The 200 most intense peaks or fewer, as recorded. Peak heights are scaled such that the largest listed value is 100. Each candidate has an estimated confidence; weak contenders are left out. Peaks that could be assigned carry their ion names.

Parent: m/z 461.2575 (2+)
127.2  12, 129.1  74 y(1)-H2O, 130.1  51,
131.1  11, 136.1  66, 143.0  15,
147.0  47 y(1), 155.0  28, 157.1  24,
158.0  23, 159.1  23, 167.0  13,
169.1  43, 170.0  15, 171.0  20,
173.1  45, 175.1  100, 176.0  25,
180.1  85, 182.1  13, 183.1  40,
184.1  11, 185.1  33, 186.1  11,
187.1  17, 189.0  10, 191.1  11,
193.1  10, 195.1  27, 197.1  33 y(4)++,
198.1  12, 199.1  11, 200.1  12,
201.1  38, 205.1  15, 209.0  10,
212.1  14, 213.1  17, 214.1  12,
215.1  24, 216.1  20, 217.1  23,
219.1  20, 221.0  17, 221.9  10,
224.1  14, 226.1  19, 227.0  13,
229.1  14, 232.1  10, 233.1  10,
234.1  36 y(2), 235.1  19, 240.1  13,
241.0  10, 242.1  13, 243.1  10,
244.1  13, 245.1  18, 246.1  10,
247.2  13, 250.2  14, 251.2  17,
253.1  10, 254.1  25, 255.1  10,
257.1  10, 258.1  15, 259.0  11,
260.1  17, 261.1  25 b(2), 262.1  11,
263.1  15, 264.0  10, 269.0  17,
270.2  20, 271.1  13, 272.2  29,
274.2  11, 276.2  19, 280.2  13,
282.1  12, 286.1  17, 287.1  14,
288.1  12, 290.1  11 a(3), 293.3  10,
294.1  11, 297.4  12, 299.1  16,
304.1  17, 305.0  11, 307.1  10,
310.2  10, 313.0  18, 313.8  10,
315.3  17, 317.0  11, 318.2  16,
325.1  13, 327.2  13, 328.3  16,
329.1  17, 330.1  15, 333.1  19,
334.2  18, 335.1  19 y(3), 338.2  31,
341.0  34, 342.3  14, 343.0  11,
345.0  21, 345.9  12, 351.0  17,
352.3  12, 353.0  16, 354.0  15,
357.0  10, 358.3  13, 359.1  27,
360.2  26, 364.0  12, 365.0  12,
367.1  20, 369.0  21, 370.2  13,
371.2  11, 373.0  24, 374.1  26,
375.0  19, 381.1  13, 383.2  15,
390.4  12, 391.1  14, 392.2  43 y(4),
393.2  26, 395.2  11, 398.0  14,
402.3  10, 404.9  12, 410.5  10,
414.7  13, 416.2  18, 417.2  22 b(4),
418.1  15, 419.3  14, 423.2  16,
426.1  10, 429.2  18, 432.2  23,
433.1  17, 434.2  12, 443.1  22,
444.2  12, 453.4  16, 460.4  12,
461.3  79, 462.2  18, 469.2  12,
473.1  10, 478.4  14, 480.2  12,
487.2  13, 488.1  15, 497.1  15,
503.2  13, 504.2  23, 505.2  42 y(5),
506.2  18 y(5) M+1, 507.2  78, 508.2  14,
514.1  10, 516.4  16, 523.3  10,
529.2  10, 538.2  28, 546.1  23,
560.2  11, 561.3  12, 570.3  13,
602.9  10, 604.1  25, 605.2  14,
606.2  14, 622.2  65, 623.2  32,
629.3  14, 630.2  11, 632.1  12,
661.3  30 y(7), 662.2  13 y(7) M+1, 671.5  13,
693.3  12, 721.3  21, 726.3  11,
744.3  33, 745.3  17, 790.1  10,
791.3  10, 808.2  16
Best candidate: LM(+15.99)GVLGTSK, probability 0.99
Mods: oxidation on M2
Error: +0.4 ppm
Matched intensity: 11%
Bonds covered: 6 of 8
Protein's organism: Rattus norvegicus
Measured neutral mass: 920.500 Da
Residues the ladder does not order: L1-M2, G3-V4

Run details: Sample from Rattus norvegicus. Instrument of acquisition: Orbitrap Fusion Lumos. Fragment m/z values are accurate only to about 0.5.